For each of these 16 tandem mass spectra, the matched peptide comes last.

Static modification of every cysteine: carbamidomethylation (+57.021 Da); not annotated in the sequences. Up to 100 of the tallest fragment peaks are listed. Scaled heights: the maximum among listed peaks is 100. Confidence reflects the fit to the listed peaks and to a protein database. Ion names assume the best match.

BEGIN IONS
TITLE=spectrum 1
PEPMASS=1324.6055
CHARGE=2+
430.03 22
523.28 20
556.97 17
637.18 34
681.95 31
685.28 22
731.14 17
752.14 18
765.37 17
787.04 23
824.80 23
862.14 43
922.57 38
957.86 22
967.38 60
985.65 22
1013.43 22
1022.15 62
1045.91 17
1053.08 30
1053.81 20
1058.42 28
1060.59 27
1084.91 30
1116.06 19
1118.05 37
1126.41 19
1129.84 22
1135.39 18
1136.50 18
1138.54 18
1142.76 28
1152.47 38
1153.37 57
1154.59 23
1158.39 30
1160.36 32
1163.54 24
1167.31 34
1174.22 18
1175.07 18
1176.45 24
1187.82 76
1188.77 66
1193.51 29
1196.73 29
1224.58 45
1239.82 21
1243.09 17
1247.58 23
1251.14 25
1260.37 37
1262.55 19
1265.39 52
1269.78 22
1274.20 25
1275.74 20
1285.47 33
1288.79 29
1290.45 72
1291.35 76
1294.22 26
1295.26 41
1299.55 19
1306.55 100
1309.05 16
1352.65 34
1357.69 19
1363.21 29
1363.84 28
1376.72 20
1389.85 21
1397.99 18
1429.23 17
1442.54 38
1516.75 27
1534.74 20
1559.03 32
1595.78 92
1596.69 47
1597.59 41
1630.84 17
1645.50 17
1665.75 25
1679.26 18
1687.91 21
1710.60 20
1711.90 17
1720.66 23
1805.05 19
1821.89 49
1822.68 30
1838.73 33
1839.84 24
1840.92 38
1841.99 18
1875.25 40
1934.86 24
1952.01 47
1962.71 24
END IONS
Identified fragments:
637.18  y5
752.14  y6 +D
967.38  y8 +SQ
1153.37  y9 +W
1224.58  y10 +A
1352.65  y11 +Q
1595.78  y13 +NE
1710.60  y14 +D
1838.73  y15 +Q
1952.01  y16 +I
1138.54  y19++ +PQV
1251.14  y21++ +PQ
1135.39  y9-H2O
1136.50  y9-NH3
1934.86  y16-NH3
1596.69  y13 isotope
1839.84  y15 isotope
Best match: FPQPQVIQDNEQAWSQDDEFAR, 99%

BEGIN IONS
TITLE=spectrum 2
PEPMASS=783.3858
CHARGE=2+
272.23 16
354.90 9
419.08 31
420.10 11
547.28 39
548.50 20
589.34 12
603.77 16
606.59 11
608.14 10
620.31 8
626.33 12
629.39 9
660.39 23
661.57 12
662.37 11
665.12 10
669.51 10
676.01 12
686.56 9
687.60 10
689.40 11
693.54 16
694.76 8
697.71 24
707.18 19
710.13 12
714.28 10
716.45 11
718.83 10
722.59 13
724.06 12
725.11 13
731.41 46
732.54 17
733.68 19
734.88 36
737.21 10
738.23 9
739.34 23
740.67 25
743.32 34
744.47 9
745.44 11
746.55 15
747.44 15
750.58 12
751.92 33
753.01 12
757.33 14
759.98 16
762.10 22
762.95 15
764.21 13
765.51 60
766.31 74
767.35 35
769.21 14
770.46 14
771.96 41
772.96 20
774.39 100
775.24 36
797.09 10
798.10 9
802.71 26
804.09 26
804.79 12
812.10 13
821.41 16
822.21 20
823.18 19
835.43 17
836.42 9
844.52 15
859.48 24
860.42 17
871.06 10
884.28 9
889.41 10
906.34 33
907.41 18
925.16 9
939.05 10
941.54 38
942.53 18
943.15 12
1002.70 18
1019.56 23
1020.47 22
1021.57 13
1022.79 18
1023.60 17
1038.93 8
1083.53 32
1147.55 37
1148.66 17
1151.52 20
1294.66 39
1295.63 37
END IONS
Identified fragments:
272.23  y2 +PR
419.08  y3 +M(+15.99)
547.28  y4 +Q
660.39  y5 +L
731.41  y6 +A
859.48  y7 +Q
1151.52  y9 +EY
835.43  b7
906.34  b8 +A
1019.56  b9 +L
1147.55  b10 +Q
1294.66  b11 +M(+15.99)
889.41  b8-NH3
774.39  precursor-H2O++
420.10  y3 isotope
661.57  y5 isotope
732.54  y6 isotope
836.42  b7 isotope
907.41  b8 isotope
1148.66  b10 isotope
1295.63  b11 isotope
Best match: TALEEYQALQM(+15.99)PR, 99%

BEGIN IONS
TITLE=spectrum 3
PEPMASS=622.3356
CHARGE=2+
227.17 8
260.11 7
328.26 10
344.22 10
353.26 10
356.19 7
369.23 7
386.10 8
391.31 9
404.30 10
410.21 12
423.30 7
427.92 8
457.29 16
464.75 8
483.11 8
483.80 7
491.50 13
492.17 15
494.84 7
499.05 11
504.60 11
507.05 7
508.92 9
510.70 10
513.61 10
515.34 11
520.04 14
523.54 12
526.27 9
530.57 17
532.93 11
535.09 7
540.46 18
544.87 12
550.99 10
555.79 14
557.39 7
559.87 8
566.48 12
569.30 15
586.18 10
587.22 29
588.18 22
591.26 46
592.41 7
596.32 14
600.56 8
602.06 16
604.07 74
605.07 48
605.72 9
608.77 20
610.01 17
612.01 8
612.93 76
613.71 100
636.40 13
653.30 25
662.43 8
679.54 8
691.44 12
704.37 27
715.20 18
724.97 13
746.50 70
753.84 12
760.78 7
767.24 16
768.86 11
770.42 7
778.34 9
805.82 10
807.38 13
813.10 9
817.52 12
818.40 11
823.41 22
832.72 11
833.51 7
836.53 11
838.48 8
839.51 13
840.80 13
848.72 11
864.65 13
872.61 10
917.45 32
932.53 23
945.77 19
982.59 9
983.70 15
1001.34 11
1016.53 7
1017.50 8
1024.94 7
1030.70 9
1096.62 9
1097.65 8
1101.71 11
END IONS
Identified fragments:
391.31  y3 +ESR
591.26  y5 +AE
704.37  y6 +L
917.45  y8 +NV
1101.71  y10 +AL
653.30  b7
982.59  b10 +AEE
423.30  b5-H2O
636.40  b7-NH3
613.71  precursor-H2O++
592.41  y5 isotope
Best match: AAALNVLAEESR, 99%

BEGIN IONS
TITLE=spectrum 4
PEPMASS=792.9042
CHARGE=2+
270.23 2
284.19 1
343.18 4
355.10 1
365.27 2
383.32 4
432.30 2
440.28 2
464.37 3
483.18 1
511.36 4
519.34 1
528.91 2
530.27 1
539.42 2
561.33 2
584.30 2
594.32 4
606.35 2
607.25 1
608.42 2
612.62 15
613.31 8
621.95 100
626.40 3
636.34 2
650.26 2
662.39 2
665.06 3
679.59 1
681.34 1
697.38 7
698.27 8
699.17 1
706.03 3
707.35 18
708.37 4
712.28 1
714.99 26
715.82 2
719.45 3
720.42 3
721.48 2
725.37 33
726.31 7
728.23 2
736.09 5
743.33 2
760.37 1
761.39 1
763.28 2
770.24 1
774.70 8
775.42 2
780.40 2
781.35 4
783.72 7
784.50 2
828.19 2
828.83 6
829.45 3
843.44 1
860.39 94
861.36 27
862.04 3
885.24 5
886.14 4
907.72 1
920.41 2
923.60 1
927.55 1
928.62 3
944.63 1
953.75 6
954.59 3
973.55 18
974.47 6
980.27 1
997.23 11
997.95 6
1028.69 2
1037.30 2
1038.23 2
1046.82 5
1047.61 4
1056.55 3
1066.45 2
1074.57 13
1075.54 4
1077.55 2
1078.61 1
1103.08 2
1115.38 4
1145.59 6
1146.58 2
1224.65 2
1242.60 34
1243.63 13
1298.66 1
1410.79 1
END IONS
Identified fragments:
561.33  y4
763.28  y6 +TT
860.39  y7 +P
973.55  y8 +L
1074.57  y9 +T
1145.59  y10 +A
1242.60  y11 +P
621.95  y11++
714.99  y12++ +W
343.18  b3 +VGW
440.28  b4 +P
511.36  b5 +A
725.37  b7 +TL
1056.55  y9-H2O
594.32  b6-H2O
707.35  b7-H2O
584.30  a6
697.38  a7
613.31  y11-H2O++ or y11-NH3++
708.37  b7-H2O isotope
726.31  b7 isotope
861.36  y7 isotope
974.47  y8 isotope
1075.54  y9 isotope
1146.58  y10 isotope
1243.63  y11 isotope
Best match: VGWPATLPTTEQER, 99%

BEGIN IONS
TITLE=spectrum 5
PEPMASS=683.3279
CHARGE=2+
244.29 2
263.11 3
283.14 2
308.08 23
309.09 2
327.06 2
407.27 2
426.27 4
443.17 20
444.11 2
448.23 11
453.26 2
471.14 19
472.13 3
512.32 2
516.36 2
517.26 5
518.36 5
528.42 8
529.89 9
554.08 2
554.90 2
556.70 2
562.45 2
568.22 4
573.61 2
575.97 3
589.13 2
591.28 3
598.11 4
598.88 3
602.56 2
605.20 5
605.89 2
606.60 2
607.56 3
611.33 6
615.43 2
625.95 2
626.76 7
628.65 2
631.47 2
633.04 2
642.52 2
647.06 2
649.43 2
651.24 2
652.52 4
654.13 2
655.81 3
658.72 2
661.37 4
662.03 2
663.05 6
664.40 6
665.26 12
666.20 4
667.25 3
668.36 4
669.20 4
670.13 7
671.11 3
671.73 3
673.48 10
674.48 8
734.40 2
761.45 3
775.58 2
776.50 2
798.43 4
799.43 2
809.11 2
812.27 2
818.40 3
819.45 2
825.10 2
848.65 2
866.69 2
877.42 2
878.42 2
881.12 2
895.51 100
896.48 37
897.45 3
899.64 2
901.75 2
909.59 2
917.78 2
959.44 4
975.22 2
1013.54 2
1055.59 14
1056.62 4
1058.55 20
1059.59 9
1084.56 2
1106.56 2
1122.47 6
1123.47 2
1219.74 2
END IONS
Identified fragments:
407.27  y3 +YPK
798.43  y6 +PFF
895.51  y7 +P
448.23  y7++
1058.55  y8 +Y
529.89  y8++
611.33  y9++ +Y
308.08  b3 +SGY
471.14  b4 +Y
568.22  b5 +P
665.26  b6 +P
959.44  b8 +FF
1122.47  b9 +Y
453.26  b4-H2O
443.17  a4
472.13  b4 isotope
666.20  b6 isotope
799.43  y6 isotope
896.48  y7 isotope
1059.59  y8 isotope
1123.47  b9 isotope
Best match: SGYYPPFFYPK, 99%

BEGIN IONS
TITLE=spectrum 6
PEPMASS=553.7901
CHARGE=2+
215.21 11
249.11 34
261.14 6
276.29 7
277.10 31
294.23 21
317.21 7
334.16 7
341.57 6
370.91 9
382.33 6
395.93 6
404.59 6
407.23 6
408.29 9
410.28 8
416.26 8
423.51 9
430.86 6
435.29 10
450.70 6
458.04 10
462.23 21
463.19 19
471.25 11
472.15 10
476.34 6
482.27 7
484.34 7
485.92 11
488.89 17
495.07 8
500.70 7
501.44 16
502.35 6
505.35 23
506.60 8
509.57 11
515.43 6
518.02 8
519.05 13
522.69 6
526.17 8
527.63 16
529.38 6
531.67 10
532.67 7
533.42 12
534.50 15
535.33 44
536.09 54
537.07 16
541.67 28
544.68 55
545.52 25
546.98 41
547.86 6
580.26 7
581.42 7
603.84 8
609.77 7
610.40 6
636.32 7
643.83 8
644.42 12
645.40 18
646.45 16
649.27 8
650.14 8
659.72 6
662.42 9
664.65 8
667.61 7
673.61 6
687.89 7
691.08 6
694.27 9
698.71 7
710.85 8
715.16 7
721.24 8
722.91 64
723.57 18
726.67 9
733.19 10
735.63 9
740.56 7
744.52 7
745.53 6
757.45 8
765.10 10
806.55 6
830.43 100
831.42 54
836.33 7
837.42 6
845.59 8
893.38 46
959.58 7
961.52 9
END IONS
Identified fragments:
317.21  y3 +GLK
416.26  y4 +V
644.42  y6 +VE
830.43  y8 +GE
959.58  y9 +E
277.10  b2 +FE
334.16  b3 +G
249.11  a2
544.68  precursor-H2O++
831.42  y8 isotope
Best match: FEGEVEVGLK, 99%

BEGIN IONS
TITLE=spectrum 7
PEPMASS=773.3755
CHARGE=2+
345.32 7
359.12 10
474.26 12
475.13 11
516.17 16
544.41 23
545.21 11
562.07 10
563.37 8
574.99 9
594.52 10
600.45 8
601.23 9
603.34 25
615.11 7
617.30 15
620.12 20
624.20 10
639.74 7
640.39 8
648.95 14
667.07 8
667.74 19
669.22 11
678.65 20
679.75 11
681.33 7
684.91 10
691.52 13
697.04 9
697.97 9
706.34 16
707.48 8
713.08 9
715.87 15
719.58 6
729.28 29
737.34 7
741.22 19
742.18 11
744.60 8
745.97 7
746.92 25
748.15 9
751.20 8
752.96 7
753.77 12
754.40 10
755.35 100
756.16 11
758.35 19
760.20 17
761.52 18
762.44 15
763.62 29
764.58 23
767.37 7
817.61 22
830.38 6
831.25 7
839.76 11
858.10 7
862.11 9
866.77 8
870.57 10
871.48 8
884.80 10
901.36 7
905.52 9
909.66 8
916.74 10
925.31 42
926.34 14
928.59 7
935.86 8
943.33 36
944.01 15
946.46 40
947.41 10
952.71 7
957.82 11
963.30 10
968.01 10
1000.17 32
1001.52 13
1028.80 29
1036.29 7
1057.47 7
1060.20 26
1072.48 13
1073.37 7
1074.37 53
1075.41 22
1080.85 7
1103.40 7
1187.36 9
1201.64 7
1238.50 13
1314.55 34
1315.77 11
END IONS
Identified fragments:
345.32  y3 +LGR
474.26  y4 +E
603.34  y5 +E
946.46  y8 +ETL
1238.50  y10 +YE
729.28  b6
830.38  b7 +T
943.33  b8 +L
1072.48  b9 +E
1201.64  b10 +E
1314.55  b11 +L
928.59  y8-H2O
1057.47  y9-H2O
925.31  b8-H2O
947.41  y8 isotope
1073.37  b9 isotope
Best match: (-17.03)-QPVYEETLEELGR, 99%

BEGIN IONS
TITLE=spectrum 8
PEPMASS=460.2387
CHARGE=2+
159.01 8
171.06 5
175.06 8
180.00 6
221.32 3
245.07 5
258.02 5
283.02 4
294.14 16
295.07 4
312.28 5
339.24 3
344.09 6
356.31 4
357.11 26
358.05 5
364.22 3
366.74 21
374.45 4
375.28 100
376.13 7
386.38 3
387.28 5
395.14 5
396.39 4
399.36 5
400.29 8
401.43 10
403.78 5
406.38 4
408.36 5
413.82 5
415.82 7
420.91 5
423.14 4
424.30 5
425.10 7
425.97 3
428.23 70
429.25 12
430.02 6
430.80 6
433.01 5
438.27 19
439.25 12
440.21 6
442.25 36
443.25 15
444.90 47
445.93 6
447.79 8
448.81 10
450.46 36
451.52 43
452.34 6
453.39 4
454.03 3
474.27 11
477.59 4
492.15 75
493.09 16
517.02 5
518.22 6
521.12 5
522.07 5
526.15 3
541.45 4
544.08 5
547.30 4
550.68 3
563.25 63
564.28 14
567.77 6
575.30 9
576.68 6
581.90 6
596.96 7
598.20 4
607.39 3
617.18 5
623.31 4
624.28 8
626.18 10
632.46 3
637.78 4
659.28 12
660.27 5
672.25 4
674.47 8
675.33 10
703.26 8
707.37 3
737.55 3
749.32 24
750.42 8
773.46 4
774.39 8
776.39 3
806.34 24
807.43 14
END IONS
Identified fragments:
294.14  y2 +M(+15.99)K
395.14  y3 +T
492.15  y4 +P
563.25  y5 +A
749.32  y6 +W
375.28  y6++
806.34  y7 +G
171.06  b2 +LG
357.11  b3 +W
428.23  b4 +A
626.18  b6 +PT
339.24  b3-H2O
451.52  precursor-H2O++
159.01  imm W
358.05  b3 isotope
429.25  b4 isotope
493.09  y4 isotope
564.28  y5 isotope
750.42  y6 isotope
807.43  y7 isotope
Best match: LGWAPTM(+15.99)K, 99%

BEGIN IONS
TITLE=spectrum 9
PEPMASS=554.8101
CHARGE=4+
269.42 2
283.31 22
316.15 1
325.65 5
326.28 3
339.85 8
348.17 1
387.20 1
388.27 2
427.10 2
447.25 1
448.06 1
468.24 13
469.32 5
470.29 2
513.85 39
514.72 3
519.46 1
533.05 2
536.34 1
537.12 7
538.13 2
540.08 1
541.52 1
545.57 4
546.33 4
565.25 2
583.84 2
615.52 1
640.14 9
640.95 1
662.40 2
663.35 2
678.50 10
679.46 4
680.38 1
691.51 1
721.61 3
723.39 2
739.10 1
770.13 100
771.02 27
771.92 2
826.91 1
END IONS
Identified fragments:
640.14  y12++
427.10  y12+++
721.61  y13++ +Y
770.13  y14++ +P
513.85  y14+++
583.84  y16+++ +PI
468.24  b4
283.31  b5++ +P
678.50  b6 +I
339.85  b6++
388.27  b7++ +P
469.32  b4 isotope
Best match: DRPVPIPYPGVQVTNISHVK, 90%

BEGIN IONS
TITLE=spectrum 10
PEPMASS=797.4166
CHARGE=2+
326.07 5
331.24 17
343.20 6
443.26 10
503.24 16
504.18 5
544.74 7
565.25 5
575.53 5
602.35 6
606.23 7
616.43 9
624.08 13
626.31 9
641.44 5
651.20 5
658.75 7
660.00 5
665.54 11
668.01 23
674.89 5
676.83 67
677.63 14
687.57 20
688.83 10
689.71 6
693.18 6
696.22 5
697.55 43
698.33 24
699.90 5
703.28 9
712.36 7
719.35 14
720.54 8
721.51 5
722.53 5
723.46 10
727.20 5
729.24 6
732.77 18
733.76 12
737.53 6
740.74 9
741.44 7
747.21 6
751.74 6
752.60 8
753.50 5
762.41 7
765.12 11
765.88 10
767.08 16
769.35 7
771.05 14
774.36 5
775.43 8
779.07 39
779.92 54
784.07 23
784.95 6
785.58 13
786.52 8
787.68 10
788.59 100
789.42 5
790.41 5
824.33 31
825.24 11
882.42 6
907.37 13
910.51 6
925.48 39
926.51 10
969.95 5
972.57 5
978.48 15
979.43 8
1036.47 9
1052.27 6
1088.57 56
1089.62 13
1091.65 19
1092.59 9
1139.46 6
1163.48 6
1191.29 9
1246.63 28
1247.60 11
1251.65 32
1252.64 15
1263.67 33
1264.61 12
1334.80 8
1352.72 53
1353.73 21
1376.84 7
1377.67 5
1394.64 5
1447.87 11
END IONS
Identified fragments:
331.24  y3 +IAK
503.24  y5 +GD
616.43  y6 +I
824.33  y8 +HA
925.48  y9 +T
1088.57  y10 +Y
1251.65  y11 +Y
626.31  y11++
1352.72  y12 +T
676.83  y12++
343.20  b3 +LQT
907.37  b7
978.48  b8 +A
1091.65  b9 +I
1263.67  b11 +GD
1376.84  b12 +I
688.83  b12++
1447.87  b13 +A
668.01  y12-H2O++
1246.63  b11-NH3
788.59  precursor-H2O++
504.18  y5 isotope
825.24  y8 isotope
926.51  y9 isotope
979.43  b8 isotope
1089.62  y10 isotope
1092.59  b9 isotope
1247.60  b11-NH3 isotope
1252.64  y11 isotope
1264.61  b11 isotope
1353.73  y12 isotope
1377.67  b12 isotope
Best match: LQTYYTHAIGDIAK, 99%

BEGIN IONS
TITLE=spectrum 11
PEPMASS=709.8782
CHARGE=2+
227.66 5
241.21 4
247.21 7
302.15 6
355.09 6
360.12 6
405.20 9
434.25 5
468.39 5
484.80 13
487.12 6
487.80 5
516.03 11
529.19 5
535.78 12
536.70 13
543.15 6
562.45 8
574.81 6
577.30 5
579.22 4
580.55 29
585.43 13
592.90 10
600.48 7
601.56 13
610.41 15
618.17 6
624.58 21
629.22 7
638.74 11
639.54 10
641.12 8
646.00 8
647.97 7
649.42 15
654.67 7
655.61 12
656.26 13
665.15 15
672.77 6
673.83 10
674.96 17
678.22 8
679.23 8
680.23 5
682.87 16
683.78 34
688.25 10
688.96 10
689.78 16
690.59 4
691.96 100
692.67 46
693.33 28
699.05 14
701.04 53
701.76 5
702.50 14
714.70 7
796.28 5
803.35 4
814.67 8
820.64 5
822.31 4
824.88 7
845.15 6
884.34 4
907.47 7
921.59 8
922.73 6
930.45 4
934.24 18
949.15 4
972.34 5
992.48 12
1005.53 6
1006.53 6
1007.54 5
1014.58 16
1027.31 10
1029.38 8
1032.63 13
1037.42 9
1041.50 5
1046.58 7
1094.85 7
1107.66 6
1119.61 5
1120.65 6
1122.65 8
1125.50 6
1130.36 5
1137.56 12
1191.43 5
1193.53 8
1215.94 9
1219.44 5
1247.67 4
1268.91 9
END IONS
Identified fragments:
405.20  y4
691.96  y7 +SEA
1046.58  y10 +ILQ
302.15  b3 +VTT
814.67  b8
1014.58  b10 +EA
803.35  y8-NH3
355.09  b4-H2O
468.39  b5-H2O
701.04  precursor-H2O++
Best match: VTTAILQSEANSGK, 98%

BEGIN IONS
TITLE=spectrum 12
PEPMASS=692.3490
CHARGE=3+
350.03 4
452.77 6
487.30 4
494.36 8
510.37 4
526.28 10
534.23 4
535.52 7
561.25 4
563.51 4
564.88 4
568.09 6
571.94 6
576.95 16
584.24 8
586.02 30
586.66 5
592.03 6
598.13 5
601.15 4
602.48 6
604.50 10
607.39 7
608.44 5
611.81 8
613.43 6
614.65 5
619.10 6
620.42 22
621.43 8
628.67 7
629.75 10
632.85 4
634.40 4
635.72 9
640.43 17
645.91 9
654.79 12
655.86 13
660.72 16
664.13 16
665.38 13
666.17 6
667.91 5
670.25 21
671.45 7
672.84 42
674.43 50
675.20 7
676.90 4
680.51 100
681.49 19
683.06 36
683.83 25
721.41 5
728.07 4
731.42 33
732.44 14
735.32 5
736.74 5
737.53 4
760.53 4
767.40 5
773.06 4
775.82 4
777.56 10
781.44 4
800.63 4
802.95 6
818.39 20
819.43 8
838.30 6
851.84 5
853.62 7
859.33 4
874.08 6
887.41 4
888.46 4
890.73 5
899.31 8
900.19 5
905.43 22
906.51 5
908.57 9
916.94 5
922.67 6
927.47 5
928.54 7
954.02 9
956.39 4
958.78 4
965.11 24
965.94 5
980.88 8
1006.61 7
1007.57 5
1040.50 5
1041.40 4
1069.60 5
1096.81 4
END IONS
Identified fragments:
674.43  y6
731.42  y7 +G
818.39  y8 +S
905.43  y9 +S
1006.61  y10 +T
721.41  b6
1069.60  b10
586.02  b11++ +T
629.75  b12++ +S
672.84  b13++ +S
908.57  b18++
965.11  b19++ +L
611.81  y12-H2O++
640.43  y13-H2O++
526.28  b10-H2O++
620.42  b12-H2O++
732.44  y7 isotope
819.43  y8 isotope
906.51  y9 isotope
1007.57  y10 isotope
Best match: VLHLEEGGSFTSSGADDILK, 99%

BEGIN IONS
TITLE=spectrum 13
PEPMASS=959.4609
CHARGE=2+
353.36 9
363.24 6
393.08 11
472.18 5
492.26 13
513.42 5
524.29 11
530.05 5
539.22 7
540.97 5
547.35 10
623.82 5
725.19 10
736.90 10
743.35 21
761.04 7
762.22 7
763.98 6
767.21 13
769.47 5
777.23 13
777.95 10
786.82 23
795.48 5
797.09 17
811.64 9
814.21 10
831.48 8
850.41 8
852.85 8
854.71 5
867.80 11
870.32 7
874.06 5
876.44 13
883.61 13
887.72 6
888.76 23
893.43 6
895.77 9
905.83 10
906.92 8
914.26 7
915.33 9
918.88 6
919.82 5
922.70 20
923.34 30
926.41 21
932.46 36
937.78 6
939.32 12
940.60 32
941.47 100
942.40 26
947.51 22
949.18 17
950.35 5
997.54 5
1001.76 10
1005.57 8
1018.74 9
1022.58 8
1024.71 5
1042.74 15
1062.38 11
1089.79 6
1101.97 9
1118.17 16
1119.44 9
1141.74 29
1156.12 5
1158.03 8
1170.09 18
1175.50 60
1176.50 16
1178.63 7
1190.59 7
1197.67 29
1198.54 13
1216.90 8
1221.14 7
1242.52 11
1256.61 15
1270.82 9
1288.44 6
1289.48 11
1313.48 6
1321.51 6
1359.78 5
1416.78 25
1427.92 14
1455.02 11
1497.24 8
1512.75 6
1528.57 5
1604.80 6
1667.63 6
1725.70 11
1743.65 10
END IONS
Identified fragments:
777.23  y7
876.44  y8 +V
1175.50  y11 +GNQ
1359.78  y13 +AI
1416.78  y14 +G
743.35  b7
914.26  b9 +GN
1141.74  b11 +QV
725.19  b7-H2O
1667.63  b16-NH3
1176.50  y11 isotope
Best match: CLVEGAIGNQVWNDAGSK, 90%

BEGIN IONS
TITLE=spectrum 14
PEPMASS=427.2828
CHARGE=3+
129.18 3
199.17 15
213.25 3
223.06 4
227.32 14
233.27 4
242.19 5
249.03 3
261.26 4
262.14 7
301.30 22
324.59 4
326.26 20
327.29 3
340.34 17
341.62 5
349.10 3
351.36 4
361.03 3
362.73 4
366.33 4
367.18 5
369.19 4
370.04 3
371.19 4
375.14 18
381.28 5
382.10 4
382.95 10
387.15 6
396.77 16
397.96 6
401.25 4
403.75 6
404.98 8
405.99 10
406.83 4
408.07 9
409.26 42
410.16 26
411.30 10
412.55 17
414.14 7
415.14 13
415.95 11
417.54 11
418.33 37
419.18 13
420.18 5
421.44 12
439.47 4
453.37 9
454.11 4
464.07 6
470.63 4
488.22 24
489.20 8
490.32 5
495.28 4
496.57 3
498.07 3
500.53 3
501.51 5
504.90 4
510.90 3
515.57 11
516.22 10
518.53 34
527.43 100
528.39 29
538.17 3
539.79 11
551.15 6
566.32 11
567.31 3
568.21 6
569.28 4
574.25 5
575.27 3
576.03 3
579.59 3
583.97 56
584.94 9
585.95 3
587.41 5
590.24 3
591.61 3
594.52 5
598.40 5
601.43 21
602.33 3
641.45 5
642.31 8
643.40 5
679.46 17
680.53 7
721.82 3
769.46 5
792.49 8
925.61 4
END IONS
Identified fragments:
375.14  y3 +VEK
488.22  y4 +L
601.43  y5 +L
301.30  y5++
415.14  y8++ +GGI
925.61  y9 +P
527.43  y10++ +K
583.97  y11++ +L
566.32  b6
679.46  b7 +I
340.34  b7++
792.49  b8 +L
396.77  b8++
453.37  b9++ +L
518.53  y10-H2O++
199.17  a2
421.44  precursor-H2O+++
489.20  y4 isotope
602.33  y5 isotope
680.53  b7 isotope
Best match: LLKPGGILLVEK, 99%

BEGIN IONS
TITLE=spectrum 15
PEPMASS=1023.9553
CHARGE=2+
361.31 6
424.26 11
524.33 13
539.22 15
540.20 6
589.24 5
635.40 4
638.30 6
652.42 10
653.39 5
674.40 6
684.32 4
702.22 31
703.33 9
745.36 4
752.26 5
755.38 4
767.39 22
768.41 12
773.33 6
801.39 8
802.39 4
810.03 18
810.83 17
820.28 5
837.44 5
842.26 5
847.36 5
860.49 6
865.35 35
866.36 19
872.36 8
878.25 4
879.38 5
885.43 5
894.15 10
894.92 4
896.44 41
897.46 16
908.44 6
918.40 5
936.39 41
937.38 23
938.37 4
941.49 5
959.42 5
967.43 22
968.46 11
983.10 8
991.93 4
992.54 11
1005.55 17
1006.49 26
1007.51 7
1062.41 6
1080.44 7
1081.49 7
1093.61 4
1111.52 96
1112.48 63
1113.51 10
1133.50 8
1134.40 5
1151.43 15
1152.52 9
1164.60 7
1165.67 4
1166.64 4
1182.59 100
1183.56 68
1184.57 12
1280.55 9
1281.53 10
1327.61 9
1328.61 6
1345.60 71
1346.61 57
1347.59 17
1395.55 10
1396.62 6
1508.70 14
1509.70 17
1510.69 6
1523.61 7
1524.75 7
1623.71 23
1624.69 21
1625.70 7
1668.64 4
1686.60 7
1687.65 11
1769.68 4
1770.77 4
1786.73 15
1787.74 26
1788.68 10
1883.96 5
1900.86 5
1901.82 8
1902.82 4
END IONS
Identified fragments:
361.31  y3 +TLK
524.33  y4 +Y
652.42  y5 +Q
767.39  y6 +D
896.44  y7 +E
967.43  y8 +A
1111.52  y10 +SG
1182.59  y11 +A
1345.60  y12 +Y
1508.70  y13 +Y
1623.71  y14 +D
1786.73  y15 +Y
894.15  y15++
424.26  b3 +M(+15.99)IY
539.22  b4 +D
702.22  b5 +Y
865.35  b6 +Y
936.39  b7 +A
1080.44  b9 +SG
1151.43  b10 +A
1280.55  b11 +E
1395.55  b12 +D
1523.61  b13 +Q
1686.60  b14 +Y
1787.74  b15 +T
1900.86  b16 +L
635.40  y5-NH3
879.38  y7-NH3
1006.49  y9-H2O
1093.61  y10-H2O
1164.60  y11-H2O
1327.61  y12-H2O
684.32  b5-H2O
847.36  b6-H2O
918.40  b7-H2O
1062.41  b9-H2O
1133.50  b10-H2O
1668.64  b14-H2O
674.40  a5
837.44  a6
908.44  a7
540.20  b4 isotope
653.39  y5 isotope
703.33  b5 isotope
768.41  y6 isotope
866.36  b6 isotope
897.46  y7 isotope
937.38  b7 isotope
968.46  y8 isotope
1112.48  y10 isotope
1134.40  b10-H2O isotope
1152.52  b10 isotope
1165.67  y11-H2O isotope
1183.56  y11 isotope
1346.61  y12 isotope
1396.62  b12 isotope
1524.75  b13 isotope
1624.69  y14 isotope
1788.68  b15 isotope
Best match: M(+15.99)IYDYYASGAEDQYTLK, 99%

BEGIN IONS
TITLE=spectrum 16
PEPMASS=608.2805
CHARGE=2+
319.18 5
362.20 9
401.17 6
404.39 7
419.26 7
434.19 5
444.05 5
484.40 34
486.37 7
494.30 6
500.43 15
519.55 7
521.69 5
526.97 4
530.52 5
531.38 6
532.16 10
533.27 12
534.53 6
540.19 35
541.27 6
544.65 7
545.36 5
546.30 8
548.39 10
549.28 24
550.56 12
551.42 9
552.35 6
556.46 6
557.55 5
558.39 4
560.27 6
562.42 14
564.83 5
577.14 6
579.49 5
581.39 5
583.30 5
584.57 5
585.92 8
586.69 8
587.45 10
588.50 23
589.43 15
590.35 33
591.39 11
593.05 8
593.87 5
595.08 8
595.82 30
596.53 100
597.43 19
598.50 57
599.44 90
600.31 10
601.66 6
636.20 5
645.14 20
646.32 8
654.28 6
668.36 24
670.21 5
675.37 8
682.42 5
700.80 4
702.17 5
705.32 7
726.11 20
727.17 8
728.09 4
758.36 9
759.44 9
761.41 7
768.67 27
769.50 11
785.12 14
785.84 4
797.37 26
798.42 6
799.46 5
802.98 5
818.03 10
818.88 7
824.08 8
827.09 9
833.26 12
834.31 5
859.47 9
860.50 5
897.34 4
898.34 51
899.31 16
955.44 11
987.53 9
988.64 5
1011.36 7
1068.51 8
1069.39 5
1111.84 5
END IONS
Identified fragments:
319.18  y3 +GDK
434.19  y4 +D
668.36  y6 +AY
797.37  y7 +E
898.34  y8 +T
1068.51  y10 +GI
419.26  b4
548.39  b5 +E
897.34  b8 +AYD
401.17  b4-H2O
599.44  precursor-H2O++
798.42  y7 isotope
899.31  y8 isotope
Best match: FGITEAYDGDK, 99%

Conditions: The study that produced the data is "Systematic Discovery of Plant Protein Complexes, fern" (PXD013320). Sample organism: Ceratopteris richardii. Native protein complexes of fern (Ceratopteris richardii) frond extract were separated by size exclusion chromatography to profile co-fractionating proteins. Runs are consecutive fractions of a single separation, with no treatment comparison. Protease used: trypsin. Spectra from Orbitrap Fusion. The fragment scans are low resolution (about ±0.5 m/z).